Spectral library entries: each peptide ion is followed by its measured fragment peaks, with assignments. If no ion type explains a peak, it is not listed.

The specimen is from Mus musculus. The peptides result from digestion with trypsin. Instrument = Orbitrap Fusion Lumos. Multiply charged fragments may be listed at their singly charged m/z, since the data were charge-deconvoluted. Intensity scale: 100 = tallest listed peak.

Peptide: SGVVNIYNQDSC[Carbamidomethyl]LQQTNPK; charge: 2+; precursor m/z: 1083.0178
[
200.139; 9 "internal NI-CO",
214.119; 10 "internal VN",
226.155; 5 "y2-H2O",
228.134; 7 "internal NI",
244.129; 33 "b3",
244.165; 25 "y2",
313.153; 4 "internal TNP",
315.203; 5 "a4",
327.204; 7 "internal VNI",
341.186; 3 "y3-NH3",
343.198; 9 "b4",
358.171; 5 "internal QQT",
358.210; 12 "y3",
391.200; 4 "internal NIY",
439.232; 6 "b5-H2O",
440.215; 22 "b5-NH3",
457.241; 19 "b5",
459.257; 12 "y4",
471.258; 6 "internal LQQT",
521.202; 3 "internal YNQD",
552.308; 3 "b6-H2O",
553.299; 15 "b6-NH3",
569.303; 3 "y5-H2O",
570.322; 22 "b6",
587.315; 18 "y5",
697.363; 3 "y6-H2O",
698.350; 6 "y6-NH3",
715.372; 23 "y6",
828.458; 8 "y7",
988.487; 12 "y8",
1075.516; 37 "y9",
1173.515; 3 "y10-NH3",
1190.546; 42 "y10",
1301.578; 10 "y11-NH3",
1318.600; 26 "y11",
1415.618; 14 "y12-NH3",
1432.647; 69 "y12",
1577.689; 21 "y13-H2O",
1595.710; 100 "y13",
1708.797; 19 "y14",
1805.805; 4 "y15-NH3",
1822.831; 20 "y15"
]
Probability correct: 99%

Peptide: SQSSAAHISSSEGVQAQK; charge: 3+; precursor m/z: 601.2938
[
147.113; 53 "y1",
199.071; 11 "b2-NH3",
216.098; 45 "b2",
257.161; 12 "y2-H2O",
258.145; 81 "y2-NH3",
275.173; 15 "y2",
285.157; 25 "internal GVQ",
346.209; 11 "y3",
474.264; 12 "y4",
567.291; 16 "y11 2+",
630.359; 18 "y6",
846.434; 15 "y8",
849.408; 11 "y17-NH3 2+",
933.462; 22 "y9",
1020.497; 100 "y10",
1133.580; 34 "y11",
1270.640; 47 "y12",
1499.746; 24 "y15",
1586.781; 92 "y16"
]
Probability correct: 99%